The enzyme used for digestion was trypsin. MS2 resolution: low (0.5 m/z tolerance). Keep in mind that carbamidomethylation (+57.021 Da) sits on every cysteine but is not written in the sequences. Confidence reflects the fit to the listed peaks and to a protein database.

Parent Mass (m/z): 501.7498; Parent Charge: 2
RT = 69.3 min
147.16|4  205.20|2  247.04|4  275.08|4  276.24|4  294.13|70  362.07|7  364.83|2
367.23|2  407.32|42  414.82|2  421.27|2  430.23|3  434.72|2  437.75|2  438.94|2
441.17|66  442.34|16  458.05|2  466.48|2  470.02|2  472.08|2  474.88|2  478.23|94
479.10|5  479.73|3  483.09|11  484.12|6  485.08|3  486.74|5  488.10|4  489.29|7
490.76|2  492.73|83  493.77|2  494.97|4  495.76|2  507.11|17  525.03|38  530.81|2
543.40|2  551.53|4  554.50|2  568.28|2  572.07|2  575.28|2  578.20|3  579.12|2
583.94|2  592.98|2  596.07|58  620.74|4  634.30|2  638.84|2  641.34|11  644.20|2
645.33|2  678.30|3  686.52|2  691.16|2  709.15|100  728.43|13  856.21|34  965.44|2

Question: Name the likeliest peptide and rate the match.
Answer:
#1 (-17.03)-QYSYALFK - 99%

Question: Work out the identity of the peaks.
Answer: 147.16 y1, 247.04 a2, 275.08 b2, 294.13 y2, 362.07 b3, 407.32 y3, 478.23 y4, 479.10 y4 13C, 492.73 p-H2O++, 507.11 b4-H2O, 525.03 b4, 578.20 b5-H2O, 596.07 b5, 641.34 y5, 691.16 b6-H2O, 709.15 b6, 728.43 y6, 856.21 b7

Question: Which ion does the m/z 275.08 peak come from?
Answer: The peak at m/z 275.08 is b2: the first 2 residues (QY), charge 1+.

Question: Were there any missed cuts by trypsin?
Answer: There are none.